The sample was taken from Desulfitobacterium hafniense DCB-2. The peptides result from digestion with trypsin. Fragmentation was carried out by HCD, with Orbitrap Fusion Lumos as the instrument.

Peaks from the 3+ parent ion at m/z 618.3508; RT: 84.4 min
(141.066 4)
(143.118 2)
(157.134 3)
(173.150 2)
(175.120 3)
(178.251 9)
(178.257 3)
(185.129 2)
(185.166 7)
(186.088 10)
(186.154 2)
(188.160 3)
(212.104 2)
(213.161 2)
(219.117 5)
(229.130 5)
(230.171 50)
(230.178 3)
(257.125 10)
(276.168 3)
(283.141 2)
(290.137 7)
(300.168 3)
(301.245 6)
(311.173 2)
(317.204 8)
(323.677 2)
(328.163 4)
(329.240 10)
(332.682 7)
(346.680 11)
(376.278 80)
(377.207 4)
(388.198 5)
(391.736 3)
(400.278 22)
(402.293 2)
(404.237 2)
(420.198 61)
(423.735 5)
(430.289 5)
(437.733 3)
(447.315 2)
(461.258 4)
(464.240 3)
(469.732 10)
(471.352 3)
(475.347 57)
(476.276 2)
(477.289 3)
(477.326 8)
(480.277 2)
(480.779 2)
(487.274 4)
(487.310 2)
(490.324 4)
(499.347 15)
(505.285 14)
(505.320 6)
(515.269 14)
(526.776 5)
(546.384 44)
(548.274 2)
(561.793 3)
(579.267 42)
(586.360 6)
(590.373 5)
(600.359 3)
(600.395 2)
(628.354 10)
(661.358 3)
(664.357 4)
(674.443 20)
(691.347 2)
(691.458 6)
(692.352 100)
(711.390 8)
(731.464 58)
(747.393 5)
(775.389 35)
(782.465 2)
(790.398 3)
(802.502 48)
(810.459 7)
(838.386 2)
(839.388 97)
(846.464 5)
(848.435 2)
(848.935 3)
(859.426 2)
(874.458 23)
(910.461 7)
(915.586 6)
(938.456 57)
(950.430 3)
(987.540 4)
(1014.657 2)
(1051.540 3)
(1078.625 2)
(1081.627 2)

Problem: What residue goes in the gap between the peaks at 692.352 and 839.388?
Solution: Taking the difference yields 147.036, in agreement with methionine (M) with oxidation, residue mass 147.035.

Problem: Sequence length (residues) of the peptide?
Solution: 14 residues.

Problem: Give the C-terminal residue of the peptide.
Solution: That is lysine (K).

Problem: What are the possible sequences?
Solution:
1. [TMT6plex]-M[Oxidation]SDIM[Oxidation]VIAGGAAVK[TMT6plex]	99%

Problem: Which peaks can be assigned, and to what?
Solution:
* 376.278 = y1 +K[TMT6plex]
* 475.347 = y2 +V
* 546.384 = y3 +A
* 674.443 = y5 +GA
* 731.464 = y6 +G
* 802.502 = y7 +A
* 915.586 = y8 +I
* 1014.657 = y9 +V
* 377.207 = b1 +[TMT6plex]-M[Oxidation]
* 464.240 = b2 +S
* 579.267 = b3 +D
* 692.352 = b4 +I
* 839.388 = b5 +M[Oxidation]
* 938.456 = b6 +V
* 1051.540 = b7 +I
* 600.395 = y4-17
* 515.269 = b3-64
* 628.354 = b4-64
* 775.389 = b5-64
* 874.458 = b6-64
* 987.540 = b7-64
* 664.357 = a4
* 910.461 = a6
* 157.134 = int IA-28
* 185.129 = int IA
* 185.166 = int VI-28
* 186.088 = int AGG
* 213.161 = int VI
* 257.125 = int AGGA
* 230.171 = whole tag